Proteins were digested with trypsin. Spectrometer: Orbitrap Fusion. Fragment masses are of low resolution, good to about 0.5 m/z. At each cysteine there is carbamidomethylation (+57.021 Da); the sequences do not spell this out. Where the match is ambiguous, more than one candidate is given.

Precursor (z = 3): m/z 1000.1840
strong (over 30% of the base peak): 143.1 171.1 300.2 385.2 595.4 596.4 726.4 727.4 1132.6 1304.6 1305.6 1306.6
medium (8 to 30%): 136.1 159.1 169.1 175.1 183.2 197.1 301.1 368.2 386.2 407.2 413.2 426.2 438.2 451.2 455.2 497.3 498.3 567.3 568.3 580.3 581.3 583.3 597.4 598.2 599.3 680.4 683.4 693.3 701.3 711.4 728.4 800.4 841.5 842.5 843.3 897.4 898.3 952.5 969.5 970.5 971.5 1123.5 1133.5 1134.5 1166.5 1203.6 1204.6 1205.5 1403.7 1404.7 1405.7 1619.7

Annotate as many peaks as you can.
175.1 = y1, 385.2 = y3, 498.3 = y4, 595.4 = y5, 726.4 = y6, 841.5 = y7, 969.5 = y8, 1132.6 = y9, 1203.6 = y10, 1304.6 = y11, 1403.7 = y12, 171.1 = b2, 300.2 = b3, 413.2 = b4, 680.4 = b7, 1123.5 = b12, 368.2 = y3-NH3, 952.5 = y8-NH3, 143.1 = a2, 136.1 = imm Y, 159.1 = imm W, 386.2 = y3 M+1, 727.4 = y6 M+1, 970.5 = y8 M+1, 1133.5 = y9 M+1, 1305.6 = y11 M+1

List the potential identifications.
AVEIPAVGGDTIWANTVTAYQDMPIPLR (high, 99%)

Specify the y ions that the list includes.
y1, y3, y4, y5, y6, y7, y8, y9, y10, y11 and y12.